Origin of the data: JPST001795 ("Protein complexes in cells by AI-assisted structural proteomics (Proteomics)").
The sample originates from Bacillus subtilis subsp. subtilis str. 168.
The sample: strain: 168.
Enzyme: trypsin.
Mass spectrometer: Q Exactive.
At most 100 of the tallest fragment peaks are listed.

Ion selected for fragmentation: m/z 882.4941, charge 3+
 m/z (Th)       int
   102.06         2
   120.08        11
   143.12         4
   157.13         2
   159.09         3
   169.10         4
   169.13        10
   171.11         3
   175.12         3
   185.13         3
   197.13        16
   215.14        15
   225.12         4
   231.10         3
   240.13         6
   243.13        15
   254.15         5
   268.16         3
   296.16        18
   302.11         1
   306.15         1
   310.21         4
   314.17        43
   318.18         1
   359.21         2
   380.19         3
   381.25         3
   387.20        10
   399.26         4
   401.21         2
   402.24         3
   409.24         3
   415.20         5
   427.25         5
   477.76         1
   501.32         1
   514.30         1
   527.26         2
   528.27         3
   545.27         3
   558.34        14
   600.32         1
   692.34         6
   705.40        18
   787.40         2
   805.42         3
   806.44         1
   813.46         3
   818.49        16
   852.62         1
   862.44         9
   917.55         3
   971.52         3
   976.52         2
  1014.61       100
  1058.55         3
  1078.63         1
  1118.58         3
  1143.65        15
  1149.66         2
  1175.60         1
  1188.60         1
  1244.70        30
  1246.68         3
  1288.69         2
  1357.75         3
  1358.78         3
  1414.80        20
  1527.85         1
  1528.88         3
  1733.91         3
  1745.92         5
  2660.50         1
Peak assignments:
175.12 → y1 +R
402.24 → y3 +NL
501.32 → y4 +V
558.34 → y5 +G
705.40 → y6 +F
818.49 → y7 +I
917.55 → y8 +V
1014.61 → y9 +P
1143.65 → y10 +E
1244.70 → y11 +T
1414.80 → y13 +GI
243.13 → b2 +EI
314.17 → b3 +A
427.25 → b4 +L
813.46 → b8
971.52 → b10 +SA
1118.58 → b11 +F
1288.69 → b13 +LG
225.12 → b2-H2O
296.16 → b3-H2O
409.24 → b4-H2O
102.06 → a1
215.14 → a2
399.26 → a4
143.12 → internal LG-CO
157.13 → internal IA-CO
169.10 → internal PA
169.13 → internal PV-CO
171.11 → internal LG
185.13 → internal IA
197.13 → internal PV
231.10 → internal TE
240.13 → internal PAA
306.15 → internal AFS
310.21 → internal PVI
318.18 → internal FLG
387.20 → internal PAAF
514.30 → internal PVIFG
545.27 → internal PAAFSA
120.08 → F immonium
Sequence: EIALPAAFSAFLGITEPVIFGVNLR
Confidence: 0.99
Alternatives: none in contention
Modifications: none | Precursor mass error: -0.9 ppm | Protein's organism: Bacillus subtilis